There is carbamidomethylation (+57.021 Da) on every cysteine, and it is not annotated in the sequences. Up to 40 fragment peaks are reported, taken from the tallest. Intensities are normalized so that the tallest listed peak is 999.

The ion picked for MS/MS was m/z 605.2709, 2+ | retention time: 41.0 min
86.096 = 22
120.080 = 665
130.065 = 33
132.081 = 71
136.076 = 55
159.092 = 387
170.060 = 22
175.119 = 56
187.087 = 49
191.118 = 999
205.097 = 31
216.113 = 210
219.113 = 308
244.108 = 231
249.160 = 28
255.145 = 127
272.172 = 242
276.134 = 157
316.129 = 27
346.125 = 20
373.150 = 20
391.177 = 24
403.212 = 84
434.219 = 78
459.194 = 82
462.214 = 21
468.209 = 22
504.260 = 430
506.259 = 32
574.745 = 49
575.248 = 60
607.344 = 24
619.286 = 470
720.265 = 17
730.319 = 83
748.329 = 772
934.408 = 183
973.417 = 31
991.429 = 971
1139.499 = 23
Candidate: AFGWEDTMPR
Est. probability: 0.99
Other possibilities: n/a
Modified residues: none
Monoisotopic mass: 1208.5284 Da
Bond coverage: 8 of 9
Protein: Glutamate--tRNA ligase (gltX, A0A2A6EF76)
Residues: 236-245
Fragment annotation: 120.080: F immonium; 159.092: W immonium; 175.119: y1+; 191.118: a2+; 205.097: int. FG; 216.113: int. GW-CO; 219.113: b2+; 244.108: int. GW; 255.145: y2-NH3+; 272.172: y2+; 276.134: b3+; 316.129: int. WE; 346.125: int. EDT; 373.150: int. GWE; 391.177: int. FGW; 403.212: y3+; 434.219: a4+; 459.194: y7-NH3++; 462.214: b4+; 504.260: y4+; 619.286: y5+; 730.319: y6-H2O+; 748.329: y6+; 934.408: y7+; 973.417: y8-H2O+; 991.429: y8+

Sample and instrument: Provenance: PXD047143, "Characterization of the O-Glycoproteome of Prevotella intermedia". Sample source (organism): Prevotella intermedia ATCC 25611 = DSM 20706. Recorded for this sample: strain: ATCC 25611. The proteins had been digested by trypsin. Instrument = Orbitrap Fusion Lumos.